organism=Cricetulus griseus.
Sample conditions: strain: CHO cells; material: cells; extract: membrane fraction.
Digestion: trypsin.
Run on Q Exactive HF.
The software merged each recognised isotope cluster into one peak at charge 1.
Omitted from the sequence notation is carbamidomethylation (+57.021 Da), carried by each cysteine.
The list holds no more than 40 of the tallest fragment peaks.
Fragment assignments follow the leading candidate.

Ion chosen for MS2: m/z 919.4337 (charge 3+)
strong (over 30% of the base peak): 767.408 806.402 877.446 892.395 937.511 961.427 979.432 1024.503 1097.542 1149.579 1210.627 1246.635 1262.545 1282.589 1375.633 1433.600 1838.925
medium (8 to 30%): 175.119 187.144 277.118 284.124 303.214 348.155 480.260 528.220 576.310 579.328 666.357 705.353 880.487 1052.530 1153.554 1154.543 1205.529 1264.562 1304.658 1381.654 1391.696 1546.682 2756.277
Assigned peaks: 303.21 y2, 576.31 y5, 705.35 y6, 806.40 y7, 877.45 y8, 1024.50 y9, 1153.55 y10, 1282.59 y11, 1381.65 y12, 892.40 b8, 979.43 b9, 1205.53 b11, 1262.55 b12, 1375.63 b13, 961.43 b9-H2O, 2756.28 p, 277.12 int(EF), 284.12 int(PEG), 348.16 int(EFA)
Top hit: (pyro)-QLCAEHGISPEGIVEEFATEGTDRK
Estimated probability: 99%
Formula: C117H182N32O43S
Intensity explained: 44%
Bond coverage: 13 of 24
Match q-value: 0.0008
Order not shown by the fragments: Q1-I8, P10-E11, G21-D23, R24-K25